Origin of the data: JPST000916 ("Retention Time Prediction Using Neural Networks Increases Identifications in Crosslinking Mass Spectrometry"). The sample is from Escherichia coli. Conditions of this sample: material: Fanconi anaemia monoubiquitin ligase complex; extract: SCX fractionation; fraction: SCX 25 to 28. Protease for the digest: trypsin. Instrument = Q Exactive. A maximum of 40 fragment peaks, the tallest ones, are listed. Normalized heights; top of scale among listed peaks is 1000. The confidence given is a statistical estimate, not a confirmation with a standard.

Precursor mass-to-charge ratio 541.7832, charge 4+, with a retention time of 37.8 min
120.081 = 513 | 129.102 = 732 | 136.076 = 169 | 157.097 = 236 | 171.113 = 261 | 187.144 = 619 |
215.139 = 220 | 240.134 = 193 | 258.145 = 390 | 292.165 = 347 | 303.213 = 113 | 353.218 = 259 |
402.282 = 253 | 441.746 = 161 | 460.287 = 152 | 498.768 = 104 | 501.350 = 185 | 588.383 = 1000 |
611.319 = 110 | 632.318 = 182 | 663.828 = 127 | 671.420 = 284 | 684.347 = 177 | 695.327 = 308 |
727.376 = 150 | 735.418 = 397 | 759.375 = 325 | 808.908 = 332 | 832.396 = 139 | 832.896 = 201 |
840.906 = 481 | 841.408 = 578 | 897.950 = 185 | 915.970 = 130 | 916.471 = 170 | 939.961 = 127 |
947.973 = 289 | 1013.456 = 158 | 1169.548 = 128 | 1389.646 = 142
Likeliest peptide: IGVTIYKYDDNFM(+15.99)SVVRK (confidence 99%)
Mods: oxidation on M13
Precursor error: +0.1 ppm
Intensity explained: 88%
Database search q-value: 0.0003
From protein: D-galactose/methyl-galactoside binding periplasmic protein MglB (mglB, P0AEE5)
Location: 28-45
Protein's organism: Escherichia coli
Measured neutral mass: 2163.104 Da
Order not shown by the fragments: T4-I5, Y8-D10, R17-K18
Peak annotations: Imm-F 120.081, y1-H2O 129.102, Imm-Y 136.076, GV internal 157.097, b2 171.113, TI-CO internal 187.144, TI internal 215.139, GVT-H2O internal 240.134, GVT internal 258.145, YK internal 292.165, y2 303.213, b4-H2O 353.218, y3 402.282, y7(2+) 441.746, y8(2+) 498.768, y4 501.350, y5 588.383, y15(3+) 632.318, y6-CH4SO 671.420, y17(3+) 684.347, y11(2+) 695.327, y12-CH4SO(2+) 727.376, y6 735.418, y12(2+) 759.375, y13-CH4SO(2+) 808.908, y13(2+) 840.906, y13(2+) M+1 841.408, y15-CH4SO(2+) 915.970, y15-CH4SO(2+) M+1 916.471, y15(2+) 947.973, y11 1389.646